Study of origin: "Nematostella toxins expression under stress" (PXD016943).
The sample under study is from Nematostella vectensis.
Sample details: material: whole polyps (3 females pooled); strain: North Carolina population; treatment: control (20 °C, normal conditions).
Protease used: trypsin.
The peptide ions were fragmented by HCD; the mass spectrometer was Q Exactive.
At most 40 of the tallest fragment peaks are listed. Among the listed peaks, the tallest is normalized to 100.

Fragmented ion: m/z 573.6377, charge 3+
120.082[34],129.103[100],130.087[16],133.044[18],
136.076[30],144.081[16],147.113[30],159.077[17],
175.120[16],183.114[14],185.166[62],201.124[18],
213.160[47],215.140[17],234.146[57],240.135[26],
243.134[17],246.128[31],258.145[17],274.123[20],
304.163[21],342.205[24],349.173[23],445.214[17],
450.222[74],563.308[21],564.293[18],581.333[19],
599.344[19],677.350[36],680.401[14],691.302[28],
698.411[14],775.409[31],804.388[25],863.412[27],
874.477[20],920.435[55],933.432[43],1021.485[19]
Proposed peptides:
* EKVLEVTGGENITDSK (0.99)
PTMs: none
Molecular formula: C72H123N19O29
Calculated mass: 1717.8734 Da
Mass error: +10.4 ppm
Share of listed intensity explained: 68%
Neutral mass: 1717.891 Da
Annotation: 129.103 [y1-H2O], 130.087 [y1-NH3], 147.113 [y1], 159.077 [internal TG], 183.114 [internal VT-H2O], 185.166 [internal VL-CO], 201.124 [internal VT], 213.160 [internal VL], 215.140 [internal IT], 234.146 [y2], 240.135 [b2-H2O], 243.134 [internal LE], 258.145 [b2], 342.205 [internal VLE], 349.173 [y3], 450.222 [y4], 563.308 [y5], 581.333 [b5-H2O], 599.344 [b5], 677.350 [y6], 680.401 [b6-H2O], 698.411 [b6], 863.412 [y8], 920.435 [y9], 1021.485 [y10]